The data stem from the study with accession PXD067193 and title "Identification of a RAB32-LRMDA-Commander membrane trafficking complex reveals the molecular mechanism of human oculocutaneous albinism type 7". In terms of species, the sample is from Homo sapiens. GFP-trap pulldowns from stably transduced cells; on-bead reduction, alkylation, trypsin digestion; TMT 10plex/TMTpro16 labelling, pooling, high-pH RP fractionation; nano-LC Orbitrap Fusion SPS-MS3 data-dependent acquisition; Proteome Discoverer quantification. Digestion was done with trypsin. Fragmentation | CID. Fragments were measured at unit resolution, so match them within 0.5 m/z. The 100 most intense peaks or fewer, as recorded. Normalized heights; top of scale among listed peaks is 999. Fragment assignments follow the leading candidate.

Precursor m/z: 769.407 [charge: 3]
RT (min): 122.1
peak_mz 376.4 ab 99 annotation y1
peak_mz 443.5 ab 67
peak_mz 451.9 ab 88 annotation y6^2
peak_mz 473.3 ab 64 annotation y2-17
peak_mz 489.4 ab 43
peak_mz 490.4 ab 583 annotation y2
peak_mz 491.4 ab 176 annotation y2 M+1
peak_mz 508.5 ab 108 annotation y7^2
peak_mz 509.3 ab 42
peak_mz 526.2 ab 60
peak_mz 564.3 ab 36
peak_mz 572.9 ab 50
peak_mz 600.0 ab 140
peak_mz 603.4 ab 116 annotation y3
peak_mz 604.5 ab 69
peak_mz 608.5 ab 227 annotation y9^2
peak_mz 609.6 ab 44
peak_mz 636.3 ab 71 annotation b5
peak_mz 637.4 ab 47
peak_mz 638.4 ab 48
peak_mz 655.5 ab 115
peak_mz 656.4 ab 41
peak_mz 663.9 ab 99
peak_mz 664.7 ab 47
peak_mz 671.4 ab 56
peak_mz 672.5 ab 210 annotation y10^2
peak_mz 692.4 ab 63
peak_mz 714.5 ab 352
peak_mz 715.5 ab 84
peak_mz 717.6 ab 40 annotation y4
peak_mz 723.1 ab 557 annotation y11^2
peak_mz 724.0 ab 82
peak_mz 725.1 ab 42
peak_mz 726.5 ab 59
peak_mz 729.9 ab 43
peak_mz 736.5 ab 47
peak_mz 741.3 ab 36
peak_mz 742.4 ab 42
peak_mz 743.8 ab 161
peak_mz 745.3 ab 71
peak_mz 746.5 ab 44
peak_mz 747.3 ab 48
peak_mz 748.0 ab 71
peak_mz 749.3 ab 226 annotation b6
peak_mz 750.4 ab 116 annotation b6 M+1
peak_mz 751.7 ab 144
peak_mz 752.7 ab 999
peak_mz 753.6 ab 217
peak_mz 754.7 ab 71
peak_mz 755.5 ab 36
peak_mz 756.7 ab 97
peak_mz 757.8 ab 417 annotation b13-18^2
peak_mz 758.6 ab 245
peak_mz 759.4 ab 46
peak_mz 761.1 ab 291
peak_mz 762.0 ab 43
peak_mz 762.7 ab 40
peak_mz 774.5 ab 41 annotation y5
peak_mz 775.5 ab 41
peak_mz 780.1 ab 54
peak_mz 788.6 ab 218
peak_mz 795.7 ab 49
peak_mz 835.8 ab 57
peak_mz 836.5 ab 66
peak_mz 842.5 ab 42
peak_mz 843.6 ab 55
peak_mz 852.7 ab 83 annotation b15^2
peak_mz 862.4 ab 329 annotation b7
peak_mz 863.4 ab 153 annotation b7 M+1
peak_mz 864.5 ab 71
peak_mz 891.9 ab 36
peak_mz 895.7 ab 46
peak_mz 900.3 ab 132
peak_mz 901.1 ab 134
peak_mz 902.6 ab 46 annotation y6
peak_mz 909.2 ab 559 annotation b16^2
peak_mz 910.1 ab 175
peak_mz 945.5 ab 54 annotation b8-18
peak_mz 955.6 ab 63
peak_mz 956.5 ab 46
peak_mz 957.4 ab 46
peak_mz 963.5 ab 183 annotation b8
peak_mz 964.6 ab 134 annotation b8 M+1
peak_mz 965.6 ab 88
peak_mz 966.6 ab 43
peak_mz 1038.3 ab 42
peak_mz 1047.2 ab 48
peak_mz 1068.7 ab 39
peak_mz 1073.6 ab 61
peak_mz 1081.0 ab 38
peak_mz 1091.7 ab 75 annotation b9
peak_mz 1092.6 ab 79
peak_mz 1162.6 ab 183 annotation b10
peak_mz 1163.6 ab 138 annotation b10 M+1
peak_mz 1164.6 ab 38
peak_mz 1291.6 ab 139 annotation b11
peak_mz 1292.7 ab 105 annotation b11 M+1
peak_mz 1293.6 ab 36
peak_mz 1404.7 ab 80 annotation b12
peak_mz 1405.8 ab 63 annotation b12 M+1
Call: DVYEELLTQAEIQGNINK[TMT6plex]
Match probability: 0.99
Molecular formula: C98[13C]4H165N24[15N]O35
Calculated monoisotopic mass: 2305.2004 Da
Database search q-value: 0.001
Organism: Homo sapiens
Observed mass: 2305.199 Da
Order taken from the database: D1-E5